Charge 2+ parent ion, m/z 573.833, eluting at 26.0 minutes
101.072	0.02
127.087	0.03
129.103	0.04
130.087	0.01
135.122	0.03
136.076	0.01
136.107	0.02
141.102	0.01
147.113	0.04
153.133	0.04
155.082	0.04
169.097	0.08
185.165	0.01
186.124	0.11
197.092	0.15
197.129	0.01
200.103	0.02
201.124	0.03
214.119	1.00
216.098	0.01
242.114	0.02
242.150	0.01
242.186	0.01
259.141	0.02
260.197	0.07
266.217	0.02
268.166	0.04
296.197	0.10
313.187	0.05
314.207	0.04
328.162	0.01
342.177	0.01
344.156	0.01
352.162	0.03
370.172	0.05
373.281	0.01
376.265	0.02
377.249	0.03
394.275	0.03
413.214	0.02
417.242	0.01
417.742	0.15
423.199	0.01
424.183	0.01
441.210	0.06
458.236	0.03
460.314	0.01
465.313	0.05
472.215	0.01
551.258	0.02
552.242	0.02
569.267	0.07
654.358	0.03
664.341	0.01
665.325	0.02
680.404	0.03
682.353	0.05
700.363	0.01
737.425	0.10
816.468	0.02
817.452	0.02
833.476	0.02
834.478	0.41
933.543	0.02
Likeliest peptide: VNVPGSQAQLK[+6.0201]
Posterior probability: 0.99
Modified residues: a heavy SILAC label on K11
Elemental formula: C43[13C]6H85N15O16
Matched intensity: 79%
Backbone bonds with an ion: 8 of 10
Protein: Nucleobindin-1 (Nucb1, Q02819)
Precursor neutral mass: 1145.651 Da
Stretches of unproven order: V1-N2, S6-Q7
Matched peaks: immonium Q = 101.072; internal-PG-CO = 127.087; y1-H2O = 135.122; y1-NH3 = 136.107; y1 = 153.133; internal-PG = 155.082; a2 = 186.124; b2-NH3 = 197.092; internal-VP = 197.129; internal-QA = 200.103; b2 = 214.119; internal-SQ = 216.098; internal-PGS = 242.114; internal-QL = 242.150; y2 = 266.217; b3 = 313.187; internal-QAQ = 328.162; internal-GSQA = 344.156; internal-PGSQ = 370.172; y3-H2O = 376.265; y3-NH3 = 377.249; y3 = 394.275; y8 2+ = 417.742; internal-PGSQA = 441.210; y4 = 465.313; internal-PGSQAQ = 569.267; a7 = 654.358; b7-H2O = 664.341; b7-NH3 = 665.325; y6 = 680.404; b7 = 682.353; y7 = 737.425; y8-H2O = 816.468; y8-NH3 = 817.452; y8 = 834.478; y9 = 933.543

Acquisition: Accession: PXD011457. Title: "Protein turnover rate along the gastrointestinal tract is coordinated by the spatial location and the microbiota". The biological material was derived from Mus musculus. Epithelial cells were lysed in boiling SDS buffer, digested with LysC by FASP and fractionated by SAX into pH fractions. Mucus samples were prepared by FASP with guanidinium chloride. Analysis was by nanoLC-MS/MS on a Q Exactive. Sample details: treatment: germ-free. Dissociation method: HCD.